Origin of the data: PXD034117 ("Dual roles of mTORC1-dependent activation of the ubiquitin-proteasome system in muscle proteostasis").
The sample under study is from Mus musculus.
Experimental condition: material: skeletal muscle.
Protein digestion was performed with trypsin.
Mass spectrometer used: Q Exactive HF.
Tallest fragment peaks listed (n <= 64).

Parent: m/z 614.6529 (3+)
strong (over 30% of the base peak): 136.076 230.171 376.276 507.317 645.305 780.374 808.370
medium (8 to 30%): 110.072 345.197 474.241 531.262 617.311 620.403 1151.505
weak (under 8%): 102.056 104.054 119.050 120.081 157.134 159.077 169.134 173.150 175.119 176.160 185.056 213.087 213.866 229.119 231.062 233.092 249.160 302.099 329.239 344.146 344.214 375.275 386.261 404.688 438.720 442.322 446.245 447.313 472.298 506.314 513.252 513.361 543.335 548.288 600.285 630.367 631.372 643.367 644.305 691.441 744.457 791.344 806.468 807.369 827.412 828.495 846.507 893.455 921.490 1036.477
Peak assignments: [(376.28, "y1"), (507.32, "y2"), (620.40, "y3"), (691.44, "y4"), (806.47, "y5"), (921.49, "y6"), (345.20, "b1"), (474.24, "b2"), (531.26, "b3"), (645.31, "b4"), (808.37, "b5"), (1036.48, "b7"), (1151.51, "b8"), (513.25, "b3-H2O"), (791.34, "b5-NH3"), (446.25, "a2"), (617.31, "a4"), (780.37, "a5"), (229.12, "internal LD"), (231.06, "internal DD"), (302.10, "internal DDA"), (344.15, "internal LDD"), (102.06, "Imm-E"), (104.05, "Imm-M"), (136.08, "Imm-Y"), (230.17, "cleaved tag")]
Best candidate: [+229.1629]-DEGNYLDDALMK[+229.1629], near certain
Formula: C74[13C]8H130N16[15N]2O27S | Calculated monoisotopic mass: 1840.9283 Da | Precursor mass error: +4.7 ppm | Explained intensity: 82% | Bond coverage: 11 of 11 | Protein: Annexin A4 (Anxa4, P97429) | Position in protein: 161-172 | Taxon: Mus musculus